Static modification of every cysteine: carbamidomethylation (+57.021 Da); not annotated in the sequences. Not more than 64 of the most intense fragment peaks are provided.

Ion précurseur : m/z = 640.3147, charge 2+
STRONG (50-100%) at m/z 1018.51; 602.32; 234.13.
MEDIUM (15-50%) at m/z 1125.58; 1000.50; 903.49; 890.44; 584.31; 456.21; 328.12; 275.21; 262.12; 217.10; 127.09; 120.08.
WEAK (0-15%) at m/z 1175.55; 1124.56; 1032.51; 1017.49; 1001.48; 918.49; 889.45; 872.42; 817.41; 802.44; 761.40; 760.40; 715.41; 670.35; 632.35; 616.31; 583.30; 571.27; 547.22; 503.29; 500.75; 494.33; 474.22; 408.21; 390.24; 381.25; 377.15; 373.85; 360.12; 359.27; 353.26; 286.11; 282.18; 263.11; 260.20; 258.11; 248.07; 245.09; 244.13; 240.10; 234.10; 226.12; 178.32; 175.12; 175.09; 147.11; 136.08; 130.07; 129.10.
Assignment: NFDTSIPDDKK
How sure: confident
Elemental formula: C55H86N14O21; Cleavages seen: 9 of 10; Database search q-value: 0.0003; Measured neutral mass: 1278.615 Da; Residues the ladder does not order: P7-D8
Annotated peaks:
147.11  y_1
275.21  y_2
390.24  y_3
602.32  y_5
715.41  y_6
802.44  y_7
903.49  y_8
1018.51  y_9
583.30  y_10++
262.12  b_2
377.15  b_3
129.10  y_1-H2O
584.31  y_5-H2O
1000.50  y_9-H2O
1001.48  y_9-NH3
500.75  y_9-H2O++
245.09  b_2-NH3
360.12  b_3-NH3
547.22  b_5-H2O
234.13  a_2
244.13  int. DK
263.11  int. FD
328.12  int. PDD
456.21  int. PDDK
120.08  immonium F

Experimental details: Proteolysis was carried out with trypsin. Recorded with HCD fragmentation (instrument: Orbitrap Fusion Lumos).